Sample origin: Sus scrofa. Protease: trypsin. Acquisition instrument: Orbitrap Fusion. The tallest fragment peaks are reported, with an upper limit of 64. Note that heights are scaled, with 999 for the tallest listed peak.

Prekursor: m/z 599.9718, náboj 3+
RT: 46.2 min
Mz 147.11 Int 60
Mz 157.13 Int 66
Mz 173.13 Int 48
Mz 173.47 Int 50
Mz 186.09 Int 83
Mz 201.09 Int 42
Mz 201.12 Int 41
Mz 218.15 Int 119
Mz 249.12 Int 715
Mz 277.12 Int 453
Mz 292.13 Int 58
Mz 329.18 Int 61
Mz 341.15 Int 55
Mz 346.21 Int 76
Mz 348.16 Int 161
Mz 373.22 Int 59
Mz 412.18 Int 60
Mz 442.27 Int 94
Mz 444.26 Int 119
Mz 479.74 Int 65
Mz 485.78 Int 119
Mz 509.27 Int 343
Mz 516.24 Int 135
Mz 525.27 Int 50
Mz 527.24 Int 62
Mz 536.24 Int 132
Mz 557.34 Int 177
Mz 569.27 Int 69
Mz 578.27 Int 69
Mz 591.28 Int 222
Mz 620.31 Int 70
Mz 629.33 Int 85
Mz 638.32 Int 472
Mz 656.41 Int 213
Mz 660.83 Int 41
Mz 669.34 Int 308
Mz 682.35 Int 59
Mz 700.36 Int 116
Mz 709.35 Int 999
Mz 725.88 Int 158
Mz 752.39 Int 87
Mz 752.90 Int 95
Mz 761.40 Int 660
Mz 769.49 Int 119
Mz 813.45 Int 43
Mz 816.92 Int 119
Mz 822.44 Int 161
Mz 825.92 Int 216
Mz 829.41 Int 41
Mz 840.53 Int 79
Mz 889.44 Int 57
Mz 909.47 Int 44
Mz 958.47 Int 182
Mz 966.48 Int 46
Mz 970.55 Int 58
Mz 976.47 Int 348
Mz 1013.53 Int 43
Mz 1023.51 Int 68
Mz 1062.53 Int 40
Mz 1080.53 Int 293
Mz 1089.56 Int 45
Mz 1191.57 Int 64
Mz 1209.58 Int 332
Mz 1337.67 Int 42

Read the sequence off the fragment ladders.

The precursor ion (m/z 599.9718, charge 3+) has a neutral mass of 1796.894 Da.

Take water plus a proton (19.018) as the start and read the y series from the C-terminus:
y1 147.11: +128.09 = K
y2 218.15: +71.04 = A
y3 346.21: +128.06 = Q
y4 509.27: +163.06 = Y
y5 638.32: +129.05 = E
y6 709.35: +71.03 = A
y7 822.44: +113.09 = L/I
y8 909.47: +87.03 = S
y9 966.48: +57.01 = G
y10 1023.51: +57.03 = G
y11 1080.53: +57.02 = G
y12 1209.58: +129.05 = E
y13 1337.67: +128.09 = K
From the final y ion to the full peptide (MH+): 460.23 = residues not identified by this step

The b series is read from the N-terminus and starts from a proton (1.007):
b2 277.12: +276.11 = tentatively E + F, order unknown
b3 348.16: +71.04 = A
b(n) 889.44: +541.28 = residues not identified by this step
b(n) 976.47: +87.03 = S
b(n) 1089.56: +113.09 = L/I

The complement of y 1337.67 lies 113.08 from b 348.16: L/I

Reading, N- to C-terminus: [gap 276.11]ALKEGGGSLAEYQAK (unresolved stretches are given as masses). Leu and Ile weigh the same, so both are written L.

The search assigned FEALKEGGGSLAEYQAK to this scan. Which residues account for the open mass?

Gap 276.11 -> FE (276.111)
Whole peptide: calculated 1796.894 Da, measured 1796.894.

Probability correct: 99%
Fragment ions: y1 at 147.11, internal EA at 201.09, y2-NH3 at 201.12, y2 at 218.15, a2 at 249.12, b2 at 277.12, internal YQ at 292.13, y3-NH3 at 329.18, y3 at 346.21, b3 at 348.16, internal EALK at 442.27, b10-H2O^2 at 479.74, y4 at 509.27, y5-H2O at 620.31, y5 at 638.32, y13^2 at 669.34, b6-H2O at 700.36, y6 at 709.35, y14^2 at 725.88, y15-H2O^2 at 752.39, y15-H2O^2 iso1 at 752.90, y15^2 at 761.40, y16-H2O^2 at 816.92, y7 at 822.44, y16^2 at 825.92, b9 at 889.44, y8 at 909.47, b10-H2O at 958.47, y9 at 966.48, b10 at 976.47, y10 at 1023.51, y11-H2O at 1062.53, y11 at 1080.53, b11 at 1089.56, y12-H2O at 1191.57, y12 at 1209.58, y13 at 1337.67